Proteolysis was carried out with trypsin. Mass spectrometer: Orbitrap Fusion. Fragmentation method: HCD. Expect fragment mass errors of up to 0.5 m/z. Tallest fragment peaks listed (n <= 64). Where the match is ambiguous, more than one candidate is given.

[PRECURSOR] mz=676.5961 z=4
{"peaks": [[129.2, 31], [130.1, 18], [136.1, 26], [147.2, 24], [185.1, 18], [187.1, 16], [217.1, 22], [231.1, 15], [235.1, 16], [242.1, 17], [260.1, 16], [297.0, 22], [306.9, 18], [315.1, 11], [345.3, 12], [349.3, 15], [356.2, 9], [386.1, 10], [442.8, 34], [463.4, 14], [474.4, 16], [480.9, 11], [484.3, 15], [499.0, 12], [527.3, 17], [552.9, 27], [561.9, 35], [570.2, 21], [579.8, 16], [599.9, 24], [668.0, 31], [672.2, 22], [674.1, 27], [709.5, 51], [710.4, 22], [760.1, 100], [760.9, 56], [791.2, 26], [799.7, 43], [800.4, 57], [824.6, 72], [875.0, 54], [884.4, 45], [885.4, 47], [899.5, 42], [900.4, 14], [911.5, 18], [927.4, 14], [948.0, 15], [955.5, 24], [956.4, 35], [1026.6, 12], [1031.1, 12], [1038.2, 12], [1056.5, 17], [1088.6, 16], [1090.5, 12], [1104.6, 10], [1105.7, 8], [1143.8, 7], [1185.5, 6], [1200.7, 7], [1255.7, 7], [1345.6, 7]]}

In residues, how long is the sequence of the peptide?
Its length is 23 residues.

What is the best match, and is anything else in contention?
LQRELEDATETAEIMNREVNTLK (confidence 99%)

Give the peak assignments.
760.1 y(13)^2; 824.6 y(14)^2; 800.4 b(14)^2; 875.0 y(15)^2; 709.5 y(12)^2; 884.4 b(7); 442.8 b(7)^2; 668.0 b(17)^3; 129.2 y(1)-18; 552.9 y(9)^2; 674.1 y(11)^2; 955.5 b(8); 147.2 y(1); 672.2 precursor-18^4; 242.1 b(2); 527.3 b(4); 1056.5 b(9); 260.1 y(2); 927.4 a(8); 1104.6 y(9); 1105.7 y(9) isotope; 1200.7 y(10)-17; 1185.5 b(10)

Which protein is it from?
Myosin-9 (myh9.L, O93522), residues 1896 to 1918; number of other genes with the same peptide: 1.

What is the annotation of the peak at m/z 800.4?
That's b(14)^2 at m/z 800.4, in other words the first 14 residues (LQRELEDATETAEI), charge 2+.

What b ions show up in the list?
b2, b4, b7, b8, b9, b10, b14 and b17.